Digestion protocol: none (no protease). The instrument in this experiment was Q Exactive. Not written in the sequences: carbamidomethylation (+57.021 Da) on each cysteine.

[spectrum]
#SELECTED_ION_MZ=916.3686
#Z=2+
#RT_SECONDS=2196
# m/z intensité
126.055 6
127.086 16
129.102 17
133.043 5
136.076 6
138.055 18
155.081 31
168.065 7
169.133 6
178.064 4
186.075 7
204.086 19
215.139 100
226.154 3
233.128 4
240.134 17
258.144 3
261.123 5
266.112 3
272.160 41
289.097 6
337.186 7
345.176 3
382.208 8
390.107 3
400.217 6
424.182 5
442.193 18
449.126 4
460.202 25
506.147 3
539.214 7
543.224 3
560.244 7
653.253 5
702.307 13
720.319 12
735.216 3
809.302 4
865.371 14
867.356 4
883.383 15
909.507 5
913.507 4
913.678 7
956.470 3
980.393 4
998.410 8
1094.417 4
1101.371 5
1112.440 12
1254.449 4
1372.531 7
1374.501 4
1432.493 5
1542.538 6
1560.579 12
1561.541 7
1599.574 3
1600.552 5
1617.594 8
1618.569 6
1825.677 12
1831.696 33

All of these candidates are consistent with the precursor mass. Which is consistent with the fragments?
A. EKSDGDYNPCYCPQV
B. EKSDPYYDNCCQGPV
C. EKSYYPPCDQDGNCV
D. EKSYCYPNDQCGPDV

Candidate B. The matched b and y ions number 4 for A, 17 for B, 2 for C and 2 for D.

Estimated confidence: confident
Peak assignments:
GP-CO internal	127.086
imm C(cam)	133.043
imm Y	136.076
GP internal	155.081
y2	215.139
PY-CO internal	233.128
b2-H2O	240.134
b2	258.144
PY internal	261.123
y3	272.160
CQ internal	289.097
b3	345.176
y4-H2O	382.208
DNC internal	390.107
y4	400.217
PYY internal	424.182
b7(2+)	442.193
CCQ internal	449.126
b4	460.202
CCQG internal	506.147
DPYY internal	539.214
y5-NH3	543.224
y5	560.244
PYYDN internal	653.253
b6-H2O	702.307
b6	720.319
b13(2+)	809.302
b7-H2O	865.371
b7	883.383
b8-H2O	980.393
b8	998.410
y9-H2O	1094.417
b9	1112.440
y11	1372.531
b11	1432.493
b12-H2O	1542.538
b12	1560.579
b13-H2O	1599.574
b13-NH3	1600.552
b13	1617.594